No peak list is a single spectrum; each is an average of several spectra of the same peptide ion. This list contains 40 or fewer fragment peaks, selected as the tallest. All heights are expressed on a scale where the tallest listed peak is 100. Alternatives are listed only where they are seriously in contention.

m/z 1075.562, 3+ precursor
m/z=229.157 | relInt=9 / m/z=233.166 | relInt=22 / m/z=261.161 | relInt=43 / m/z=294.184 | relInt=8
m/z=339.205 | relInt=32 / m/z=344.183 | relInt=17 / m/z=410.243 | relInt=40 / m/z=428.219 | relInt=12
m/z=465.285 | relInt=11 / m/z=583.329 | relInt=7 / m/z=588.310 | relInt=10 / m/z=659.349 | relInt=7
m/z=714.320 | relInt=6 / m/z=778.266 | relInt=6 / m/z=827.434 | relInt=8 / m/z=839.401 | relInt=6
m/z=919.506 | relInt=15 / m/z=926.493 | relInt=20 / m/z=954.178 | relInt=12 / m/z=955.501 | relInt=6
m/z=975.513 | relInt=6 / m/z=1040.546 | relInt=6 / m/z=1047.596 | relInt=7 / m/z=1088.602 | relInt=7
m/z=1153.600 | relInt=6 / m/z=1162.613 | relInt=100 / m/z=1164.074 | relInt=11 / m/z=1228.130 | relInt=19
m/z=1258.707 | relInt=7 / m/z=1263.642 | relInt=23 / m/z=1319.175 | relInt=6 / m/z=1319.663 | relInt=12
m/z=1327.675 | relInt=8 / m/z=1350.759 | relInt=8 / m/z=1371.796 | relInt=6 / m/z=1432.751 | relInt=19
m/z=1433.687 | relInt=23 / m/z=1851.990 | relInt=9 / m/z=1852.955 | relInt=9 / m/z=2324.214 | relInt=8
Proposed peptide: LFVPLQAMPF(+0.98)IDGTEVDFVREGLNQIFK, 0.90
Chemical formula: C151H230N34O42S | Share of listed intensity explained: 36% | Bond coverage: 7 of 27 | From protein: Iron-sulfur cluster assembly protein SufA (sufA, P77667) | Organism: Escherichia coli | Order not fixed by the main ion series: L1-F2, V3-F10, G13-D17, F18-E21, G22-I26, F27-K28
Fragment annotation: b2 (261.161), y7++ (410.243), internal PLQ (339.205), a2 (233.166), y16++ (926.493), y23-NH3++ (1319.663), y16 (1851.990), y2 (294.184), y11 (1350.759), b11 (1258.707), y23-H2O++ (1319.175), y18++ (1040.546)

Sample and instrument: In terms of species, the sample is from Escherichia coli. Fragmentation technique: HCD.